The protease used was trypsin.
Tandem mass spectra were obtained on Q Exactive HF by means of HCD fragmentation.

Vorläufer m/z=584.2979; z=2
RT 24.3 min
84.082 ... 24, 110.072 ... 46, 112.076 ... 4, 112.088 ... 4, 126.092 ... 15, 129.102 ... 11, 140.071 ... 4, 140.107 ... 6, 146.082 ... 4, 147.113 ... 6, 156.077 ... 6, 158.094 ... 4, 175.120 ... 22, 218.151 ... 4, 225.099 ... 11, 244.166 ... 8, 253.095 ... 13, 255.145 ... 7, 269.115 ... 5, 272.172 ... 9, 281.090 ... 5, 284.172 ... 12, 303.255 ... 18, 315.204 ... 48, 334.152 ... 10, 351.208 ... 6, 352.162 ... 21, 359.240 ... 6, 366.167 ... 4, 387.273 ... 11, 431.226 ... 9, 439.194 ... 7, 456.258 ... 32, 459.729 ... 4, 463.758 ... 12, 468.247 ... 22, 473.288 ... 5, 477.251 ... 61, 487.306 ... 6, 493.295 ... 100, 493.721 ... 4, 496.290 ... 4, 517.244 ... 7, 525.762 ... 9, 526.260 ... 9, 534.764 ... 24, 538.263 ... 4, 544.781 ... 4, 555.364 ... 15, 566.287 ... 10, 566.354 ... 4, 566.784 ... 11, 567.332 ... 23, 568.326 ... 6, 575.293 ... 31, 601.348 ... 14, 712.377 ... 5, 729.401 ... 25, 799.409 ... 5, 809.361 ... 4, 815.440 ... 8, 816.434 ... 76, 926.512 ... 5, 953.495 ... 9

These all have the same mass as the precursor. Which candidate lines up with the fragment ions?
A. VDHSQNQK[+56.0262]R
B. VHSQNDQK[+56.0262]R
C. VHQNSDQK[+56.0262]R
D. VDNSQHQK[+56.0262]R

A (VDHSQNQK[+56.0262]R).

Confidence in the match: very likely
Peak annotations: {"imm. H": 110.072, "imm. R-NH3": 112.088, "y1-NH3": 158.094, "y1": 175.120, "int. HS": 225.099, "int. DH": 253.095, "b3-H2O": 334.152, "b3": 352.162, "y2": 359.240, "b4": 439.194, "y7-H2O++": 468.247, "y7++": 477.251, "y3": 487.306, "y8-H2O++": 525.762, "y8-H2O++ isotope": 526.260, "y8++": 534.764, "precursor-H2O++": 575.293, "y4": 601.348, "y5-NH3": 712.377, "y5": 729.401, "y6-NH3": 799.409, "b7": 809.361, "y6": 816.434, "y7": 953.495}